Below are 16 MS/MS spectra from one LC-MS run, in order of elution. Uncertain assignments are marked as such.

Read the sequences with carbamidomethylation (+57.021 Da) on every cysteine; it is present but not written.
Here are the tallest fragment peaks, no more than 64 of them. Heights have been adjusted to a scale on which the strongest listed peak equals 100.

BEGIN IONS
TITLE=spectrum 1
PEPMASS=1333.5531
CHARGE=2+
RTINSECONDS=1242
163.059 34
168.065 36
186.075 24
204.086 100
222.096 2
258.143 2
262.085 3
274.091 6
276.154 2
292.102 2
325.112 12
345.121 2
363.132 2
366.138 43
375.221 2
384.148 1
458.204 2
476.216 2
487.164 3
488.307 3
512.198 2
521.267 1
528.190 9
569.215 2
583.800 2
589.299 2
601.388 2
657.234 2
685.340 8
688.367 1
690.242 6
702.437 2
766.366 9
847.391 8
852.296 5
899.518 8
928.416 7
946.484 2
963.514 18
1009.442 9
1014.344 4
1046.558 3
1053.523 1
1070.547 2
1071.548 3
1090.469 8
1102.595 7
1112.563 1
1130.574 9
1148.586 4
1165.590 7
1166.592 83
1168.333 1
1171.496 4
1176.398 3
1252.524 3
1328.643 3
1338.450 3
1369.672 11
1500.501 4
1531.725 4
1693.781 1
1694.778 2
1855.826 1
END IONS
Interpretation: NM(+15.99)TLLVEK plus an N-glycan near 1703 Da; its composition is open - 90%
Annotation: [(204.086, "ox HexNAc"), (1166.592, "Y1"), (366.138, "ox HexHexNAc"), (168.065, "ox HexNAc-2H2O"), (186.075, "ox HexNAc-H2O"), (963.514, "Y0"), (1369.672, "Y2"), (528.190, "ox Hex2HexNAc"), (766.366, "Y3++"), (847.391, "Y4++"), (685.340, "Y2++"), (928.416, "Y5++"), (1531.725, "Y3"), (488.307, "y4"), (262.085, "b2"), (375.221, "y3"), (702.437, "y6"), (476.216, "b4"), (458.204, "b4-H2O"), (345.121, "b3-H2O"), (589.299, "b5"), (276.154, "y2"), (1694.778, "Y4 M+1"), (258.143, "y2-H2O"), (601.388, "y5"), (363.132, "b3"), (583.800, "Y1++"), (1693.781, "Y4"), (688.367, "b6"), (1855.826, "Y5")]

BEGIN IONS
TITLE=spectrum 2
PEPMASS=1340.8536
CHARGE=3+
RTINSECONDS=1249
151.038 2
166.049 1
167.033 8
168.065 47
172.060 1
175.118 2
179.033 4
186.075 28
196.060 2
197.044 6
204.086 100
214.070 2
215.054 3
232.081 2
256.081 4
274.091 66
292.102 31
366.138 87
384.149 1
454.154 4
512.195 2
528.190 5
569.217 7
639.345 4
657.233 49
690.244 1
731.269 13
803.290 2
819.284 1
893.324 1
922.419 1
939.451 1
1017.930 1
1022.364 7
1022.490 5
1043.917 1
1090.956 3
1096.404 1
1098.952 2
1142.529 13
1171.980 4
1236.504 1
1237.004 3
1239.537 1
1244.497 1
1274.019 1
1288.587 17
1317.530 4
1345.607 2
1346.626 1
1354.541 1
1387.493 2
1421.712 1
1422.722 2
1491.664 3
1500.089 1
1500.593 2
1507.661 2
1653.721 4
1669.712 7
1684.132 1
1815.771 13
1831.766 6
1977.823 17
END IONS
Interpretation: AN(+3081.09)DTSYIR - 90%
Calculated monoisotopic mass: 4019.5405 Da
Annotation: [(204.086, "ox HexNAc"), (366.138, "ox HexHexNAc"), (274.091, "ox NeuAc-H2O"), (657.233, "ox HexHexNAcNeuAc"), (168.065, "ox HexNAc-2H2O"), (292.102, "ox NeuAc"), (186.075, "ox HexNAc-H2O"), (1288.587, "Y1+Fuc"), (1142.529, "Y1"), (1669.712, "Y4"), (1831.766, "Y5"), (528.190, "ox Hex2HexNAc"), (639.345, "y5"), (1491.664, "Y2+Fuc"), (1507.661, "Y3"), (175.118, "y1"), (1345.607, "Y2"), (512.195, "ox HexHexNAcFuc"), (939.451, "Y0"), (384.149, "b4-H2O")]

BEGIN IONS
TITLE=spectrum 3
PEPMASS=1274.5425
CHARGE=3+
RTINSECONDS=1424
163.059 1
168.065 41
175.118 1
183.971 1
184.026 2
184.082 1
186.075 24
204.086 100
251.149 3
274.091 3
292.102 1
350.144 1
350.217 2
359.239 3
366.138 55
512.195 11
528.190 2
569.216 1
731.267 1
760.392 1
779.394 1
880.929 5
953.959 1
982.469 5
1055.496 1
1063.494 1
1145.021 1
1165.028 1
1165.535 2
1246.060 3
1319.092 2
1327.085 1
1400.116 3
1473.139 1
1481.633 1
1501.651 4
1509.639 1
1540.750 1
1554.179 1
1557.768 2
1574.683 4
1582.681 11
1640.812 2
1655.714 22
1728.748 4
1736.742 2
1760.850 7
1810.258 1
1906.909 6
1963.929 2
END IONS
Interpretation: LHVGNYN(+2262.81)GTAGDALR isolated at M+1 - 90%
Calculated monoisotopic mass: 3819.5839 Da
Annotation: [(204.086, "ox HexNAc"), (366.138, "ox HexHexNAc"), (168.065, "ox HexNAc-2H2O"), (186.075, "ox HexNAc-H2O"), (512.195, "ox HexHexNAcFuc"), (1760.850, "Y1"), (1906.909, "Y1+Fuc"), (880.929, "Y1++"), (982.469, "Y2++"), (251.149, "b2"), (359.239, "y3"), (274.091, "ox NeuAc-H2O"), (528.190, "ox Hex2HexNAc"), (1963.929, "Y2"), (350.217, "b3"), (1557.768, "Y0"), (953.959, "Y1+Fuc++"), (1063.494, "Y3++"), (1055.496, "Y2+Fuc++"), (292.102, "ox NeuAc"), (175.118, "y1"), (760.392, "y8"), (779.394, "Y0++")]

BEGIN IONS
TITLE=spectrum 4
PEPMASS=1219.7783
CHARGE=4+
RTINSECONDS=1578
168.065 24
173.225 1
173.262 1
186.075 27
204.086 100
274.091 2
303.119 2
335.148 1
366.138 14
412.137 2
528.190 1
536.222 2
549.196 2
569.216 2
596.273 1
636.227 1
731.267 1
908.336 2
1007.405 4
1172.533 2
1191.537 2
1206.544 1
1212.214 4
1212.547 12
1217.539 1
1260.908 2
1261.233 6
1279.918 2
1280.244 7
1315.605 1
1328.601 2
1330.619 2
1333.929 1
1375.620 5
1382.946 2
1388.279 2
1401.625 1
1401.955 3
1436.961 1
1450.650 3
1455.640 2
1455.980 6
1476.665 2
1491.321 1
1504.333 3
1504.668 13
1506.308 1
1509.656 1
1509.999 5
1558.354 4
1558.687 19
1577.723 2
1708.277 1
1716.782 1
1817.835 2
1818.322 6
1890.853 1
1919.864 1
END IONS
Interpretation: NCHHSGSQVPLIHCNLTTPSPQNISNCR with an N-glycan of about 1648 Da, composition not settled - 90%
Annotation: [(204.086, "ox HexNAc"), (186.075, "ox HexNAc-H2O"), (168.065, "ox HexNAc-2H2O"), (366.138, "ox HexHexNAc"), (1212.547, "Y2+++ M+1"), (1261.233, "Y2+Fuc+++ M+1"), (1212.214, "Y2+++"), (1007.405, "b9"), (1450.650, "b13-NH3"), (536.222, "y4"), (1260.908, "Y2+Fuc+++"), (412.137, "b3"), (1172.533, "y10"), (549.196, "b4"), (908.336, "b8"), (1330.619, "b12"), (335.148, "y2"), (1217.539, "b11"), (528.190, "ox Hex2HexNAc"), (636.227, "b5"), (1890.853, "Y2+Fuc++")]

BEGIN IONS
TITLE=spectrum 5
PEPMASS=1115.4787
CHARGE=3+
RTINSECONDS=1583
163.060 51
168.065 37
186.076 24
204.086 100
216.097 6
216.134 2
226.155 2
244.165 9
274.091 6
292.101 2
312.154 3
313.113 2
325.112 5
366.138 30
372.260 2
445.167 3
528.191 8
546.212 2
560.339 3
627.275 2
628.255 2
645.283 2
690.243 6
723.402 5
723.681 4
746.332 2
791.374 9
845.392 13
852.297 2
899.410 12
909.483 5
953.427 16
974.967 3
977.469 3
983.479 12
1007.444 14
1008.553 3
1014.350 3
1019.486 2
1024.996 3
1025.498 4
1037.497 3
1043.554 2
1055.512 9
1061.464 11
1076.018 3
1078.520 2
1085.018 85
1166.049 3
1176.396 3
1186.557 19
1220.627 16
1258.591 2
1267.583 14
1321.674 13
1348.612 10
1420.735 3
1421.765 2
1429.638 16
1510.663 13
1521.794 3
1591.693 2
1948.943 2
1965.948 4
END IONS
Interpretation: SQNDTVTPDVWYTSKPK plus an N-glycan near 1378 Da; its composition is open - 90%
Annotation: [(204.086, "ox HexNAc"), (1085.018, "Y1++"), (168.065, "ox HexNAc-2H2O"), (366.138, "ox HexHexNAc"), (186.076, "ox HexNAc-H2O"), (1186.557, "Y2++"), (1220.627, "y10"), (953.427, "Y5+++"), (1429.638, "Y5++"), (1267.583, "Y3++"), (845.392, "Y3+++"), (1321.674, "y11"), (983.479, "Y0++"), (899.410, "Y4+++"), (1348.612, "Y4++"), (791.374, "Y2+++"), (244.165, "y2"), (528.191, "ox Hex2HexNAc"), (216.097, "b2"), (909.483, "y7"), (723.402, "y6"), (1965.948, "Y0"), (723.681, "Y1+++"), (560.339, "y5"), (1521.794, "y13"), (312.154, "int(PDV)"), (1008.553, "y8"), (445.167, "b4"), (1420.735, "y12"), (216.134, "int(SK)"), (313.113, "b3-NH3"), (645.283, "b6"), (372.260, "y3"), (546.212, "b5"), (628.255, "b6-NH3"), (226.155, "y2-H2O"), (746.332, "b7"), (627.275, "b6-H2O")]

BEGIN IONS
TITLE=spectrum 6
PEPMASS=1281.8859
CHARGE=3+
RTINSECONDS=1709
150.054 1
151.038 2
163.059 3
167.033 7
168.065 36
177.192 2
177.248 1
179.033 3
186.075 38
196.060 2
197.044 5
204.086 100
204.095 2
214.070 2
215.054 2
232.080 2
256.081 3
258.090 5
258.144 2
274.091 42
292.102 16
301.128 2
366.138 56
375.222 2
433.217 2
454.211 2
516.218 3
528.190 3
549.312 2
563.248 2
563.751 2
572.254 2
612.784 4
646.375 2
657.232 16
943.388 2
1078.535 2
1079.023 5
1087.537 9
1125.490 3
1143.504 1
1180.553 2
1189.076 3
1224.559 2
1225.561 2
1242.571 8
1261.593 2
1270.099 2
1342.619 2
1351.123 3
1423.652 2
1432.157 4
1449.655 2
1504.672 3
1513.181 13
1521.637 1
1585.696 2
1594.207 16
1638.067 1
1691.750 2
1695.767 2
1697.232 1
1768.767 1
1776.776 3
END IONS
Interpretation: unidentified

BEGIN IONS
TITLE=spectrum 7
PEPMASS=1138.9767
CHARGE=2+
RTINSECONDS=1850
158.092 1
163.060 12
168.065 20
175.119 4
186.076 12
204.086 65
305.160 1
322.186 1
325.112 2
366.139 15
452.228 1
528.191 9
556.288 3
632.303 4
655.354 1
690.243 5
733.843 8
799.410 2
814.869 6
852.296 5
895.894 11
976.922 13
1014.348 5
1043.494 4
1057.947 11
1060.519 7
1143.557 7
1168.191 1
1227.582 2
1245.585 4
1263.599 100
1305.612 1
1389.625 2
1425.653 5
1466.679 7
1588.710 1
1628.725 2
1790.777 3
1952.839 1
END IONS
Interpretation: FN(+1216.42)GSVSFFR - 90%
Calculated monoisotopic mass: 2275.9366 Da
Annotation: [(1263.599, "Y1"), (204.086, "ox HexNAc"), (168.065, "ox HexNAc-2H2O"), (366.139, "ox HexHexNAc"), (976.922, "Y5++"), (186.076, "ox HexNAc-H2O"), (895.894, "Y4++"), (528.191, "ox Hex2HexNAc"), (733.843, "Y2++"), (1466.679, "Y2"), (1060.519, "Y0"), (814.869, "Y3++"), (632.303, "Y1++"), (175.119, "y1"), (1790.777, "Y4"), (556.288, "y4"), (799.410, "y7"), (1628.725, "Y3"), (305.160, "y2-NH3"), (322.186, "y2"), (158.092, "y1-NH3"), (452.228, "y3-NH3"), (655.354, "y5"), (1952.839, "Y5")]

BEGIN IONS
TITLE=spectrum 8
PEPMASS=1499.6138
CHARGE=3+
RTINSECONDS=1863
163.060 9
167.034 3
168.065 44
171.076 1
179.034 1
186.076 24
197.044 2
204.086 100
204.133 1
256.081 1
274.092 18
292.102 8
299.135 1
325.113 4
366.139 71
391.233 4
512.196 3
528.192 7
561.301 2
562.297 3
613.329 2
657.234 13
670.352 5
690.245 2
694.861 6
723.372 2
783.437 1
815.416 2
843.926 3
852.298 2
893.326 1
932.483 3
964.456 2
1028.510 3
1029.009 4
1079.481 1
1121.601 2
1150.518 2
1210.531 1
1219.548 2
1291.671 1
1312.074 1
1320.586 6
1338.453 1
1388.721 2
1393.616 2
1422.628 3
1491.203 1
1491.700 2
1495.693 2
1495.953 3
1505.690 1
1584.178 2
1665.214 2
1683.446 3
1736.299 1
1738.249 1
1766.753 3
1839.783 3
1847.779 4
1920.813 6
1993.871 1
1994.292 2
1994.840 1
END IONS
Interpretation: QLSCVANQN(+2059.73)GSQADCELGNPFK - 90%
Calculated monoisotopic mass: 4495.8147 Da
Annotation: [(204.086, "ox HexNAc"), (366.139, "ox HexHexNAc"), (168.065, "ox HexNAc-2H2O"), (186.076, "ox HexNAc-H2O"), (274.092, "ox NeuAc-H2O"), (657.234, "ox HexHexNAcNeuAc"), (292.102, "ox NeuAc"), (528.192, "ox Hex2HexNAc"), (1320.586, "Y1++"), (391.233, "y3"), (512.196, "ox HexHexNAcFuc"), (1422.628, "y13"), (562.297, "y5"), (1393.616, "Y1+Fuc++"), (1665.214, "Y5++"), (964.456, "y8"), (1150.518, "y10"), (1584.178, "Y4++"), (1079.481, "y9")]

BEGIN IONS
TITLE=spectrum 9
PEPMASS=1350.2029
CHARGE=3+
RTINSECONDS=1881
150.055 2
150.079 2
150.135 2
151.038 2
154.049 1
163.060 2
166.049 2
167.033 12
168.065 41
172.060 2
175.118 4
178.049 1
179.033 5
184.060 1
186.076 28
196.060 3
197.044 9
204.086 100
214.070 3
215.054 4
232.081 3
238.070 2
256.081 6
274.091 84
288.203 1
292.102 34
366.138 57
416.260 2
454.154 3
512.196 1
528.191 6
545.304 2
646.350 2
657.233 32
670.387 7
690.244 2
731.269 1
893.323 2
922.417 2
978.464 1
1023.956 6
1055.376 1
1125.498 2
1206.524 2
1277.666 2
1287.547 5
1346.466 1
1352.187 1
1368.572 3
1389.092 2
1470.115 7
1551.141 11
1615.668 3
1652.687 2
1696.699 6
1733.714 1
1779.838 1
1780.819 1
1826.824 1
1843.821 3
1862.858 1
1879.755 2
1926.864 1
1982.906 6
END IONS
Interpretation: GTFTDCALANM(+15.99)TEQIR with an N-glycan of about 2205 Da, composition not settled - 90%
Annotation: [(204.086, "ox HexNAc"), (274.091, "ox NeuAc-H2O"), (366.138, "ox HexHexNAc"), (168.065, "ox HexNAc-2H2O"), (292.102, "ox NeuAc"), (657.233, "ox HexHexNAcNeuAc"), (186.076, "ox HexNAc-H2O"), (1023.956, "Y1++"), (528.191, "ox Hex2HexNAc"), (1287.547, "Y4++"), (175.118, "y1"), (1368.572, "Y5++"), (1843.821, "Y0"), (1652.687, "b15-NH3"), (416.260, "y3"), (922.417, "Y0++"), (646.350, "y5"), (1125.498, "Y2++"), (545.304, "y4"), (1206.524, "Y3++"), (288.203, "y2"), (978.464, "y8")]

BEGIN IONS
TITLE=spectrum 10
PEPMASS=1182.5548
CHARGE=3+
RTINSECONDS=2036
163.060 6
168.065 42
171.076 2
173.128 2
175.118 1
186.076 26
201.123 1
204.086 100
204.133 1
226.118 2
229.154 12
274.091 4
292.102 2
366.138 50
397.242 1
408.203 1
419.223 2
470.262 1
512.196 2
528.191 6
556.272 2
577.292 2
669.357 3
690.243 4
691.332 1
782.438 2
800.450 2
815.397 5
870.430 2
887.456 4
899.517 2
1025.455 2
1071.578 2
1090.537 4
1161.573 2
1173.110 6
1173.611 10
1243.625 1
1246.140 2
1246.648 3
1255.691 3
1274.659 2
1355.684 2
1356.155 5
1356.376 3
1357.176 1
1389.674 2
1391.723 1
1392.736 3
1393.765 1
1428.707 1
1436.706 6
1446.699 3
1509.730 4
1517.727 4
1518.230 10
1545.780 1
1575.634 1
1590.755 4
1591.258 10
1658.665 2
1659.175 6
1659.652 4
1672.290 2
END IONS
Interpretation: SLTQGSLIVGDLAPVNGTSQGK with an N-glycan of about 1404 Da, composition not settled - 90%
Annotation: [(204.086, "ox HexNAc"), (366.138, "ox HexHexNAc"), (168.065, "ox HexNAc-2H2O"), (186.076, "ox HexNAc-H2O"), (1518.230, "Y5++ M+1"), (1173.611, "Y1++ M+1"), (528.191, "ox Hex2HexNAc"), (1173.110, "Y1++"), (1436.706, "Y4++"), (1517.727, "Y5++"), (887.456, "y9"), (1255.691, "b13"), (1246.648, "Y1+Fuc++ M+1"), (669.357, "b7-H2O"), (1274.659, "Y2++"), (1355.684, "Y3++"), (800.450, "b8"), (577.292, "y6"), (419.223, "y4"), (1246.140, "Y1+Fuc++"), (870.430, "y9-NH3"), (782.438, "b8-H2O"), (512.196, "ox HexHexNAcFuc"), (899.517, "b9"), (173.128, "a2"), (556.272, "b6-H2O"), (691.332, "y7"), (1243.625, "y13"), (201.123, "b2"), (204.133, "y2")]

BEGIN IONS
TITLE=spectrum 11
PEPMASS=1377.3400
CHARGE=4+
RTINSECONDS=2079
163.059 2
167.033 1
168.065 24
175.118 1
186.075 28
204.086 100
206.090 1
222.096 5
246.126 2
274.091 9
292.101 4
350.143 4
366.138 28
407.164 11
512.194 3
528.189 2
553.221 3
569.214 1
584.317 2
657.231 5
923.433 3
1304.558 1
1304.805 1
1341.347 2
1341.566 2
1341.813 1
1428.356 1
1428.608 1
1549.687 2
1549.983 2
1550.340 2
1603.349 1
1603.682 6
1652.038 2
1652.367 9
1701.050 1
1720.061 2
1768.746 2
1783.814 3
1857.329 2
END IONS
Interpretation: none found

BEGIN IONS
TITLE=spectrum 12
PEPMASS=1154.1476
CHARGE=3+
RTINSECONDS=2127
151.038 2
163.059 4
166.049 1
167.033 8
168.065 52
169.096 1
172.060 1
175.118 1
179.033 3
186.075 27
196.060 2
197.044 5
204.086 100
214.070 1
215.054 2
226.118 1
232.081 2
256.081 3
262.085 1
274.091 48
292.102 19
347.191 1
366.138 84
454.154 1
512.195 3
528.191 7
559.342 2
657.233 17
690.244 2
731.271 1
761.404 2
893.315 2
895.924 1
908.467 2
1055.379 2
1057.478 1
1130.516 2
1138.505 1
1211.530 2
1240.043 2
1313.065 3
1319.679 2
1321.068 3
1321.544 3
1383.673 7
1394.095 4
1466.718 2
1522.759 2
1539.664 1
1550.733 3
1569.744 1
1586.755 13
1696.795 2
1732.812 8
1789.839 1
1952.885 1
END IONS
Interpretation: NM(+15.99)TLFSDLVAEK carrying about 2077 Da of N-glycan of unsettled composition - 90%
Annotation: [(204.086, "ox HexNAc"), (366.138, "ox HexHexNAc"), (168.065, "ox HexNAc-2H2O"), (186.075, "ox HexNAc-H2O"), (1586.755, "Y1"), (1732.812, "Y1+Fuc"), (528.191, "ox Hex2HexNAc"), (1383.673, "Y0"), (512.195, "ox HexHexNAcFuc"), (761.404, "y7"), (908.467, "y8"), (559.342, "y5"), (347.191, "y3"), (1138.505, "Y5++"), (1789.839, "Y2"), (1057.478, "Y4++"), (262.085, "b2")]

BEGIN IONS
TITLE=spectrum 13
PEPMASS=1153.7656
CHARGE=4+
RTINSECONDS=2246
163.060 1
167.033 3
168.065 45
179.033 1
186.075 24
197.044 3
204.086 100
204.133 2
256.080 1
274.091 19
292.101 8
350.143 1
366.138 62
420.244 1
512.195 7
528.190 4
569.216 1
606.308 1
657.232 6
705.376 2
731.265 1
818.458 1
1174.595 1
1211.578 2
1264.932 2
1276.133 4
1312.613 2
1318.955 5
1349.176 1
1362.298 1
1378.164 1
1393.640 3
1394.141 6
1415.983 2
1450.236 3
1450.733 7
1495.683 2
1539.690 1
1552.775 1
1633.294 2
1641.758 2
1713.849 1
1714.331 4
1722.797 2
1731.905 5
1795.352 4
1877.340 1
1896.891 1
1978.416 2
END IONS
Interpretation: not identified

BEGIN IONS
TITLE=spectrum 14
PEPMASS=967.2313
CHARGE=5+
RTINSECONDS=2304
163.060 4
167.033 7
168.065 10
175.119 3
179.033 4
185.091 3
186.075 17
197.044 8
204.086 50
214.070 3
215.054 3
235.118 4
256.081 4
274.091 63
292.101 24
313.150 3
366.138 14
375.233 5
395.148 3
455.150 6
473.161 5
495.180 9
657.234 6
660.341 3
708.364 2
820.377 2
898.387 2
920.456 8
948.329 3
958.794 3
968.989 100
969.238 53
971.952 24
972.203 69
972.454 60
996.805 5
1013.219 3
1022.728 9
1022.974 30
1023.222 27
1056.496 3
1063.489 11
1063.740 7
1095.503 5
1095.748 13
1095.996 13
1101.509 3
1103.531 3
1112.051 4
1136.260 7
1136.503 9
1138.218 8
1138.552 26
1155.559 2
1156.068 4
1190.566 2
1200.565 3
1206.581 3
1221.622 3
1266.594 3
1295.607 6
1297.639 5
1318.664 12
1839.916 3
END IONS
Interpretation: not identified

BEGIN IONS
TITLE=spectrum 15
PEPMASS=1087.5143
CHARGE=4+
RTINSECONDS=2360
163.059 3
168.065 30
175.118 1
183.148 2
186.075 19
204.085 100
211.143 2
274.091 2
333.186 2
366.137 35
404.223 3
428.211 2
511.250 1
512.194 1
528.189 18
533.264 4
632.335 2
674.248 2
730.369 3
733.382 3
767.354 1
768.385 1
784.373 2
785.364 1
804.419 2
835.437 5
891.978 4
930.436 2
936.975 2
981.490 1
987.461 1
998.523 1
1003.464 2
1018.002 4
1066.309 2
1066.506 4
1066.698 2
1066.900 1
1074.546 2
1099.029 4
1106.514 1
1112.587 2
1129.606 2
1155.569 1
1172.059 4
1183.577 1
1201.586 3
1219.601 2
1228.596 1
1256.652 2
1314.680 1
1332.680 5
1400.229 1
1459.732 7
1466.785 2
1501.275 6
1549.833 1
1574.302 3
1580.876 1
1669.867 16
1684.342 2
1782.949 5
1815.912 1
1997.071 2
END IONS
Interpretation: not identified

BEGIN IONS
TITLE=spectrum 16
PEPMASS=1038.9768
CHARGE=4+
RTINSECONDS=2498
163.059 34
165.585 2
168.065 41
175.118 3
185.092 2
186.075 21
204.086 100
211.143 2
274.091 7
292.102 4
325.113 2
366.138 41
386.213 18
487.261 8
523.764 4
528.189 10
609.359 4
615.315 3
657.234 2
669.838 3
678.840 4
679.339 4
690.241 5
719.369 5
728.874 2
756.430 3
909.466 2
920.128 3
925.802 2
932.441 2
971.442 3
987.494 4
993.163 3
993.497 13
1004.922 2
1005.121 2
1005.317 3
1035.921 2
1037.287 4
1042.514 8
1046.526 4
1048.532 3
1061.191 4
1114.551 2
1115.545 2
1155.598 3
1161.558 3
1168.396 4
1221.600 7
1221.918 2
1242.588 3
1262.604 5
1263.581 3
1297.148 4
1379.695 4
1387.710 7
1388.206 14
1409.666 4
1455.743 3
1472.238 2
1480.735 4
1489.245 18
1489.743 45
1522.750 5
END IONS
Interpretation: IPSPTLFGNDINSVLFTTQNQTPNR carrying about 1378 Da of N-glycan of unsettled composition - 90%
Annotation: [(204.086, "ox HexNAc"), (1489.743, "Y1++ M+1"), (168.065, "ox HexNAc-2H2O"), (366.138, "ox HexHexNAc"), (186.075, "ox HexNAc-H2O"), (1489.245, "Y1++"), (386.213, "y3"), (1388.206, "Y0++ M+1"), (528.189, "ox Hex2HexNAc"), (487.261, "y4"), (1042.514, "b10"), (1387.710, "Y0++"), (609.359, "b6"), (175.118, "y1"), (993.163, "Y1+++"), (756.430, "b7"), (1455.743, "b14"), (1155.598, "b11"), (615.315, "y5"), (185.092, "int(PS)"), (211.143, "b2")]

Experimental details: The proteins were cleaved with trypsin. Peptides were fragmented with HCD.